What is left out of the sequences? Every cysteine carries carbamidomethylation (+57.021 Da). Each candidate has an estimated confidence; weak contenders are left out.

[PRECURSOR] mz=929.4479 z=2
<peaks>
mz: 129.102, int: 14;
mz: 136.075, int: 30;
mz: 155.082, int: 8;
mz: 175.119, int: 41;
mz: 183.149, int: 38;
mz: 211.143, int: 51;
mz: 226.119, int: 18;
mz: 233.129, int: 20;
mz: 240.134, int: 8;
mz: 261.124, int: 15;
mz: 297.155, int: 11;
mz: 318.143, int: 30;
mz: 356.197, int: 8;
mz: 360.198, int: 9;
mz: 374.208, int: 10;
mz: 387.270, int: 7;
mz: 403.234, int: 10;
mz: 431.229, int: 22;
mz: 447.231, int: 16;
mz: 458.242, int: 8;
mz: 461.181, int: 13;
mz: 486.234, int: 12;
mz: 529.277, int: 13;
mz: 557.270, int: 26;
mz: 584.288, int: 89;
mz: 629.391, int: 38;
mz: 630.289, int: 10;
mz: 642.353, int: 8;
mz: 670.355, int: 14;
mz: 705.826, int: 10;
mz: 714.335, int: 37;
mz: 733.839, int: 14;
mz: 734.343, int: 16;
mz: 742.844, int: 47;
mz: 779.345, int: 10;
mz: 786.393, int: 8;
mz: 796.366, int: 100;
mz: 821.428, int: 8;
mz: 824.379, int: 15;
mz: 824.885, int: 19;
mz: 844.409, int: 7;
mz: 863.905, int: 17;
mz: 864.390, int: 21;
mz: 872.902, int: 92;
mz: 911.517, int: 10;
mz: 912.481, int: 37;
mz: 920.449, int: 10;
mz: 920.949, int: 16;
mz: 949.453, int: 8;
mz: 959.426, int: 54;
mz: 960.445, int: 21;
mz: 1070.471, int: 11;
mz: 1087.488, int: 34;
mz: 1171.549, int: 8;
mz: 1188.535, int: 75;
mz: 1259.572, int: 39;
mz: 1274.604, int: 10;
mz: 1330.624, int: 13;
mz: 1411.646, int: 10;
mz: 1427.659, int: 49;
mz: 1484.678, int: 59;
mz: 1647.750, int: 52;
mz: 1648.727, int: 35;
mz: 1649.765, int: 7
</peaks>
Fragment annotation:
immonium Y 136.075
int GP 155.082
y1 175.119
a2 183.149
b2 211.143
int GPA 226.119
int PY-CO 233.129
int PAA 240.134
int PY 261.124
int GPAA 297.155
int PYG 318.143
b3-H2O 356.197
y3 360.198
b3 374.208
a4 403.234
b4 431.229
y4 447.231
int PYGPA 486.234
int PYGPAA 557.270
y5 584.288
y11 2+ 630.289
b7 670.355
y13-NH3 2+ 705.826
y13 2+ 714.335
y14-H2O 2+ 733.839
y14-H2O 2+ isotope 734.343
y14 2+ 742.844
y7-NH3 779.345
y7 796.366
y15 2+ 824.379
y15 2+ isotope 824.885
y16-H2O 2+ 863.905
y16-NH3 2+ 864.390
y16 2+ 872.902
p-H2O 2+ 920.449
p-H2O 2+ isotope 920.949
y8 959.426
y9-NH3 1070.471
y9 1087.488
y10 1188.535
y11 1259.572
b12 1274.604
b13 1411.646
y13 1427.659
y14 1484.678
y15 1647.750
Sequence: IPYGPAATQYPDHSANR (prob. 99%)
Calculated monoisotopic mass: 1856.8806 Da | Mass error: +0.4 ppm | Cleavages seen: 13 of 16 | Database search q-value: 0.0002

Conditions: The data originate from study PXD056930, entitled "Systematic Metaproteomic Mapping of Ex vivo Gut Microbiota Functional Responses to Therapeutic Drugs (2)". Conditions of this sample: organism: human gut metagenome; material: feces (ex vivo cultured gut microbiota). enzyme=trypsin. The instrument was Orbitrap Exploris 480, and the fragmentation method was HCD.